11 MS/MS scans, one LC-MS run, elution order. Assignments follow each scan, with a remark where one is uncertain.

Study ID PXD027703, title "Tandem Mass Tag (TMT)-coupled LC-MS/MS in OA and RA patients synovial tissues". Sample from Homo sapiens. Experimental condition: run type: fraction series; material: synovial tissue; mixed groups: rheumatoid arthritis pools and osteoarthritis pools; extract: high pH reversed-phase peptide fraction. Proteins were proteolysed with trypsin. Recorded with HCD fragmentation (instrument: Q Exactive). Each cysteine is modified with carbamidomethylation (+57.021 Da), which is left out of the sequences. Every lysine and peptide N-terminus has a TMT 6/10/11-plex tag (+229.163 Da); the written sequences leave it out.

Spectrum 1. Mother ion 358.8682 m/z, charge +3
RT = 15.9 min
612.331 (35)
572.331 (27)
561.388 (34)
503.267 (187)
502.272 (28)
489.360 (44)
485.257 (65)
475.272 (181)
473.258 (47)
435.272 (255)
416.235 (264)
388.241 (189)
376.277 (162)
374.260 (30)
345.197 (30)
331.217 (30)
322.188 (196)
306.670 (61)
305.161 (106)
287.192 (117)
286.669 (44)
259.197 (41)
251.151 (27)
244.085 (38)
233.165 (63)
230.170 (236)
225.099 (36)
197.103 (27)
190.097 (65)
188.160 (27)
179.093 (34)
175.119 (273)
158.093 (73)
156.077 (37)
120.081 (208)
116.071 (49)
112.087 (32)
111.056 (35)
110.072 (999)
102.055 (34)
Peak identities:
m/z 102.055: imm. E
m/z 110.072: imm. H
m/z 112.087: imm. R-NH3
m/z 120.081: imm. F
m/z 158.093: y1-NH3
m/z 175.119: y1
m/z 197.103: int. SH-CO
m/z 225.099: int. SH
m/z 230.170: cleaved tag
m/z 251.151: int. HL
m/z 259.197: a1
m/z 286.669: y4++
m/z 287.192: b1
m/z 305.161: y2-NH3
m/z 322.188: y2
m/z 388.241: a2
m/z 416.235: b2
m/z 435.272: y3
m/z 475.272: a3
m/z 485.257: b3-H2O
m/z 503.267: b3
m/z 572.331: y4
Peptide call: GESHLFR
Chance of being right: 0.99
Formula: C45[13C]4H76N13[15N]O13; Theoretical neutral mass: 1073.5821 Da; Explained intensity: 81%; Termini: one end was not made by the enzyme

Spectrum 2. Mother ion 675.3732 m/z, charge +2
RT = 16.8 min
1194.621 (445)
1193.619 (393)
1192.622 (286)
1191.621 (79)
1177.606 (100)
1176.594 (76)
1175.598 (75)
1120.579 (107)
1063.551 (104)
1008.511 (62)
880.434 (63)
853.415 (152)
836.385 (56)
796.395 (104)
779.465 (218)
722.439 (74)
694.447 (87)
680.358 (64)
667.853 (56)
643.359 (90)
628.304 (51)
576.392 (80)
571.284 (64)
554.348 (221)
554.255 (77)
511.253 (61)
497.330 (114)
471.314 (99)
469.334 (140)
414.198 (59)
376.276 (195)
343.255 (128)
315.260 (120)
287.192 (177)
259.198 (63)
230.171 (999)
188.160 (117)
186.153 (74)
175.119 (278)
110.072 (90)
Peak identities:
m/z 175.119: y1
m/z 230.171: cleaved tag
m/z 259.198: a1
m/z 287.192: b1
m/z 469.334: a3
m/z 497.330: b3
m/z 554.255: y5-NH3
m/z 554.348: b4
m/z 571.284: y5
m/z 628.304: y6
m/z 694.447: a6
m/z 722.439: b6
m/z 779.465: b7
m/z 796.395: y8
m/z 836.385: y9-NH3
m/z 853.415: y9
m/z 1063.551: y11
Peptide call: GPIGPAGPP[Oxidation]GER
Chance of being right: 0.65

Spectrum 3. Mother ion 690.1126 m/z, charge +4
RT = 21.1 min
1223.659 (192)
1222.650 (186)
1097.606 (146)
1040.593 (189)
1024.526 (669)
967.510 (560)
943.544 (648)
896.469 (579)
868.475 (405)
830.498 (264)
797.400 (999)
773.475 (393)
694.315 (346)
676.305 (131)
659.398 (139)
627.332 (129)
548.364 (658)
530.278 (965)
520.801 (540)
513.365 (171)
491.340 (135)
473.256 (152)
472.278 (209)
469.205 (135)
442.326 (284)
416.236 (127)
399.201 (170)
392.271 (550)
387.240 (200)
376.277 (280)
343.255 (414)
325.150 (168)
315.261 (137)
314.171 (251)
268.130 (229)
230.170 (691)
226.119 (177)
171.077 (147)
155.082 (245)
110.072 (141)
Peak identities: -
Peptide call: none found

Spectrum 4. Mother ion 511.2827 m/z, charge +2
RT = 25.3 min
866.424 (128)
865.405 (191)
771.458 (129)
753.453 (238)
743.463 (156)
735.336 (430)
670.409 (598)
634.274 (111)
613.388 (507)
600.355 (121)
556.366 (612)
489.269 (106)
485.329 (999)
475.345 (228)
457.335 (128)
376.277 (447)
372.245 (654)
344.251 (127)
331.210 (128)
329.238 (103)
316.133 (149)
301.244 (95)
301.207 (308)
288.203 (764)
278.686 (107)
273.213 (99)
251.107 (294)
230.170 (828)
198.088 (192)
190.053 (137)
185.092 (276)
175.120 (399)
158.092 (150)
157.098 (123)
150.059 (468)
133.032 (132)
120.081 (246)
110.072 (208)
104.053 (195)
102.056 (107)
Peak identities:
m/z 104.053: imm. M
m/z 150.059: y1
m/z 230.170: cleaved tag
m/z 251.107: y2
m/z 273.213: a1
m/z 301.207: b1
m/z 344.251: a2
m/z 372.245: b2
m/z 457.335: a3
m/z 485.329: b3
m/z 556.366: b4
m/z 613.388: b5
m/z 670.409: b6
m/z 743.463: a7
m/z 753.453: b7-H2O
m/z 771.458: b7
Peptide call: AALAGGTTM
Chance of being right: 0.99
Formula: C40[13C]4H77N10[15N]O14S; Theoretical neutral mass: 1020.5477 Da; Explained intensity: 56%; Termini: one end was not made by the enzyme

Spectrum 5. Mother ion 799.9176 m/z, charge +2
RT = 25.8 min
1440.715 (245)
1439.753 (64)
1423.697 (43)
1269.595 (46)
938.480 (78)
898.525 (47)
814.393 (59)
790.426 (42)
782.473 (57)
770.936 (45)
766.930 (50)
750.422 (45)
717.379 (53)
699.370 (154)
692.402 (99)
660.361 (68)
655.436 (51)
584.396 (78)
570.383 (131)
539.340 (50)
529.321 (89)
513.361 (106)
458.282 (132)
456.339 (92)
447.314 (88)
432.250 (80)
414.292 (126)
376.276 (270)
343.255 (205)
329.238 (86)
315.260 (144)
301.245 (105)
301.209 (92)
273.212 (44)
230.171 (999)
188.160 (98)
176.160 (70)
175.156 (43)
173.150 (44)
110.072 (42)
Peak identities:
m/z 230.171: cleaved tag
m/z 301.245: a1
m/z 329.238: b1
m/z 376.276: y1
m/z 447.314: y2
m/z 458.282: b2
m/z 529.321: b3
m/z 660.361: b4
m/z 699.370: b5-H2O
m/z 717.379: b5
m/z 750.422: y5
m/z 790.426: prec-H2O++
m/z 938.480: y7
m/z 1269.595: y10
Peptide call: VEAMGMSSEAK as its M+1 isotope
Chance of being right: 0.90
Formula: C61[13C]8H118N14[15N]2O22S2; Theoretical neutral mass: 1596.8257 Da; Explained intensity: 51%

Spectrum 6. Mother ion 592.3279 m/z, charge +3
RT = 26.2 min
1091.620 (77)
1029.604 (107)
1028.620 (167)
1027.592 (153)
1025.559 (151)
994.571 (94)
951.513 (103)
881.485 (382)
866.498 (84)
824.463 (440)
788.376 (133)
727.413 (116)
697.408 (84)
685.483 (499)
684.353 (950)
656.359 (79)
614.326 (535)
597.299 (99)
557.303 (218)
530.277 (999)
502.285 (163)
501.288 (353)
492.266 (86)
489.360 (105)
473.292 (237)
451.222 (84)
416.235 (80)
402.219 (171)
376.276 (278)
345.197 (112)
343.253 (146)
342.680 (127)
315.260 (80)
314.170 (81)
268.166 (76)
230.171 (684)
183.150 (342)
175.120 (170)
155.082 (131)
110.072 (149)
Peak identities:
m/z 155.082: int. PG
m/z 175.120: y1
m/z 230.171: cleaved tag
m/z 268.166: int. GPL
m/z 416.235: b2
m/z 502.285: a3
m/z 530.277: b3
m/z 557.303: y5
m/z 597.299: y6-NH3
m/z 614.326: y6
m/z 656.359: a5
m/z 684.353: b5
m/z 727.413: y7
m/z 824.463: y8
m/z 881.485: y9
m/z 951.513: b8
m/z 994.571: y10
m/z 1091.620: y11
Peptide call: EGNPGPLGPIGP[Oxidation]P[Oxidation]GVR
Chance of being right: 0.70

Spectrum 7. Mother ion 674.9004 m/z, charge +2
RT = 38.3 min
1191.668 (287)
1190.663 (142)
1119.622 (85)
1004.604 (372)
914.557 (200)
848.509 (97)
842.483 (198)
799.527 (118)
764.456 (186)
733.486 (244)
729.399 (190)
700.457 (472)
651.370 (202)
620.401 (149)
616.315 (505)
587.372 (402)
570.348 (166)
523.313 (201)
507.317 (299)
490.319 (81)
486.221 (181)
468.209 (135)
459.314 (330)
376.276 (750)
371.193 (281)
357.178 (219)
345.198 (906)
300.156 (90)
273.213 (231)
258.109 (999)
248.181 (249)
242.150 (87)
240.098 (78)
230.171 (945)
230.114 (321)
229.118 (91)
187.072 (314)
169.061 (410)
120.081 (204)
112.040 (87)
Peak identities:
m/z 230.171: cleaved tag
m/z 345.198: b1
m/z 376.276: y1
m/z 507.317: y2
m/z 616.315: b4
m/z 620.401: y3
m/z 729.399: b5
m/z 733.486: y4
m/z 842.483: b6
m/z 848.509: y5
m/z 1004.604: y7
Peptide call: N[Deamidated]GVDLLMK
Chance of being right: 0.99
Formula: C54[13C]8H107N11[15N]2O17S; Theoretical neutral mass: 1347.7838 Da; Explained intensity: 40%

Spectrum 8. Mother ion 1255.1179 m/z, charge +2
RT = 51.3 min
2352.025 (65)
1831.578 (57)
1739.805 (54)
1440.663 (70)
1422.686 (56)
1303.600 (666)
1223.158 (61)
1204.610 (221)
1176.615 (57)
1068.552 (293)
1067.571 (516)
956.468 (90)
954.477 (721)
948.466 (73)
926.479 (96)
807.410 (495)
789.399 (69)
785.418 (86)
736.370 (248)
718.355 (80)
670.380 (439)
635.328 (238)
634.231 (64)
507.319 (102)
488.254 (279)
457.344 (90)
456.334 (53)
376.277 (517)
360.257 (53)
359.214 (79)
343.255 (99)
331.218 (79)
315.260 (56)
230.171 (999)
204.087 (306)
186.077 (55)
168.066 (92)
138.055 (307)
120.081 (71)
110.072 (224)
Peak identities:
m/z 110.072: imm. H
m/z 120.081: imm. F
m/z 230.171: cleaved tag
m/z 331.218: a1
m/z 359.214: b1
m/z 376.277: y1
m/z 488.254: b2
m/z 507.319: y2
m/z 635.328: b3
m/z 670.380: y3
m/z 718.355: b4-H2O
m/z 736.370: b4
m/z 785.418: y4
m/z 789.399: b5-H2O
m/z 807.410: b5
m/z 926.479: a6
m/z 948.466: y5
m/z 954.477: b6
m/z 1067.571: b7
m/z 1204.610: b8
m/z 1303.600: y8
m/z 1440.663: y9
Peptide call: EEFTAFLHPEEYDYMK as its M+2 isotope
Chance of being right: 0.99
Formula: C111[13C]8H169N21[15N]2O34S; Theoretical neutral mass: 2506.2132 Da; Explained intensity: 77%

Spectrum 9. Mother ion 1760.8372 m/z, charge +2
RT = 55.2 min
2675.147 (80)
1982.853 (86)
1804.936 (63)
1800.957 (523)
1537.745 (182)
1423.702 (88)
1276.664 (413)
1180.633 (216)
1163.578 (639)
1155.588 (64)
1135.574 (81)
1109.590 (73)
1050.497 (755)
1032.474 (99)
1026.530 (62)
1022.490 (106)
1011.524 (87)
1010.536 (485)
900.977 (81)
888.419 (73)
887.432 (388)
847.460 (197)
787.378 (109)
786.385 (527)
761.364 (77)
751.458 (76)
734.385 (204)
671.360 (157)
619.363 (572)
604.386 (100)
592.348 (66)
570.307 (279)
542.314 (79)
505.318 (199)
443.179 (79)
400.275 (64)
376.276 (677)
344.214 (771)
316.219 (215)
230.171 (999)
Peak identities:
m/z 230.171: cleaved tag
m/z 316.219: a1
m/z 344.214: b1
m/z 376.276: y1
m/z 443.179: int. PETD
m/z 505.318: y2
m/z 542.314: a3
m/z 570.307: b3
m/z 619.363: y3
m/z 671.360: b4
m/z 734.385: y4
m/z 786.385: b5
m/z 887.432: b6
m/z 1010.536: y6
m/z 1032.474: b7-H2O
m/z 1050.497: b7
m/z 1163.578: b8
m/z 1180.633: y8
m/z 1276.664: b9
Peptide call: NPETDTYILFNPWCEDDAVYLDNEK as its M+1 isotope
Chance of being right: 0.95
Formula: C152[13C]8H233N33[15N]2O52S; Theoretical neutral mass: 3518.6594 Da; Explained intensity: 77%

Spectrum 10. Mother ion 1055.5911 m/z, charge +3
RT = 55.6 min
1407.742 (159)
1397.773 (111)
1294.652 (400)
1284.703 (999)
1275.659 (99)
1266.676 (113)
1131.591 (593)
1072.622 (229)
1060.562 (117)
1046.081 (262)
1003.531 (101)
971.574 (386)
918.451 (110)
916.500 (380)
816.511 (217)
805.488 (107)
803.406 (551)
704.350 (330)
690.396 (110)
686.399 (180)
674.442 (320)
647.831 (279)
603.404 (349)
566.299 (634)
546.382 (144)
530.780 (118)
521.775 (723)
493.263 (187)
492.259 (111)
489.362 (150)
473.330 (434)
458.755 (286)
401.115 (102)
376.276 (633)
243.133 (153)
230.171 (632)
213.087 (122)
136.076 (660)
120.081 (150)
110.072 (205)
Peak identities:
m/z 110.072: imm. H
m/z 120.081: imm. F
m/z 136.076: imm. Y
m/z 230.171: cleaved tag
m/z 376.276: y1
m/z 473.330: y2
m/z 686.399: b9++
Peptide call: KIEIGDGAELTAEFLYDEVHPK as its M+3 isotope
Chance of being right: 0.60

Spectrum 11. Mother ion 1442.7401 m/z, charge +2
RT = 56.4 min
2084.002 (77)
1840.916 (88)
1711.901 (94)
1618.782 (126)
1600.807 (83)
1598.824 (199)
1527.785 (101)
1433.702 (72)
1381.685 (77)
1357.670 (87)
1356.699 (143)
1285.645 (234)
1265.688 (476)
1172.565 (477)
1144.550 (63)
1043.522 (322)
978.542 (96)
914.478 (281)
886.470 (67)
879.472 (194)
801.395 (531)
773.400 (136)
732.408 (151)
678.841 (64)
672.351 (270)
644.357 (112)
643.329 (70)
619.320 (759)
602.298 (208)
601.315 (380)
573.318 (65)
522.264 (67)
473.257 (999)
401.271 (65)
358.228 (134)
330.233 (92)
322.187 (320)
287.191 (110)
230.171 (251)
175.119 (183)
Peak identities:
m/z 175.119: y1
m/z 230.171: cleaved tag
m/z 287.191: b1
m/z 322.187: y2
m/z 330.233: a2
m/z 358.228: b2
m/z 473.257: b3
m/z 522.264: y4
m/z 573.318: a4
m/z 601.315: b4
m/z 602.298: y5-NH3
m/z 619.320: y5
m/z 644.357: a5
m/z 672.351: b5
m/z 732.408: y6
m/z 773.400: a6
m/z 801.395: b6
m/z 879.472: y7
m/z 914.478: b7
m/z 978.542: y8
m/z 1043.522: b8
m/z 1172.565: b9
m/z 1265.688: y11
m/z 1285.645: b10
m/z 1527.785: y13
m/z 1598.824: y14
m/z 1618.782: b13
m/z 1711.901: y15
Peptide call: GADQAELEEIAFDSSLVFIPAEFR as its M+1 isotope
Chance of being right: 0.99
Formula: C128[13C]4H200N29[15N]O42; Theoretical neutral mass: 2882.4541 Da; Explained intensity: 89%